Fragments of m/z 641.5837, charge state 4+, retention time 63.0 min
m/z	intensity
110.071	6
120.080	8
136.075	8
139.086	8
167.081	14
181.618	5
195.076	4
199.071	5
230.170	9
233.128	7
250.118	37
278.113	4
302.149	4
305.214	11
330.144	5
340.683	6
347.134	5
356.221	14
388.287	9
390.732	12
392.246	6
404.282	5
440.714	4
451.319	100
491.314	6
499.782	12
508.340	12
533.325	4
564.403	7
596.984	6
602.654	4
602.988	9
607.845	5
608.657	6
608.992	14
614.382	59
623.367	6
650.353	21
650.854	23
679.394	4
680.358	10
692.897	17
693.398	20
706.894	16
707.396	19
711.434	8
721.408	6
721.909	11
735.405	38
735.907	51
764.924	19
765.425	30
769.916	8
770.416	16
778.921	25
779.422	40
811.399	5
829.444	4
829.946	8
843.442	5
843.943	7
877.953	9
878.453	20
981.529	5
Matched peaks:
451.319  y1 +K[TMTpro]
614.382  y2 +Y
711.434  y3 +P
356.221  y3++
392.246  b1 +[TMTpro]-S
491.314  b2 +V
679.394  b4 +ST
499.782  b6++ +YR
650.353  b9++ +PFG
706.894  b10++ +L
735.405  b11++ +G
778.921  b12++ +S
843.442  b13++ +E
390.732  y4-H3PO4++
981.529  b6-NH3
769.916  b12-H2O++
877.953  b14-H3PO4++
302.149  internal-PFG
120.080  imm F
136.075  imm Y
305.214  cleaved tag
650.854  b9++ 13C
707.396  b10++ 13C
735.907  b11++ 13C
779.422  b12++ 13C
843.943  b13++ 13C
Best candidate: [TMTpro]-SVSTYRPFGLGSES[Phospho]PYK[TMTpro]
Posterior probability: 99%
Alternative assignments: nothing close
Chemical formula: C101[13C]14H178N23[15N]4O36P
Mass error: +1.6 ppm
Cleavages seen: 12 of 16
Observed mass: 2562.306 Da
Residues the ladder does not order: S3-T4, Y5-R6, P7-G9

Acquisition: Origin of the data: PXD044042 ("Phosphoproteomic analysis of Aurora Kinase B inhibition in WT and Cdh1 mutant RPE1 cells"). The sample was sourced from Homo sapiens. Conditions of this sample: strain: RPE1; material: cells; tmt mix: wild type and Cdh1 mutant, barasertib and untreated. Digest: trypsin. Instrument used: Orbitrap Eclipse. Fragmentation used: HCD.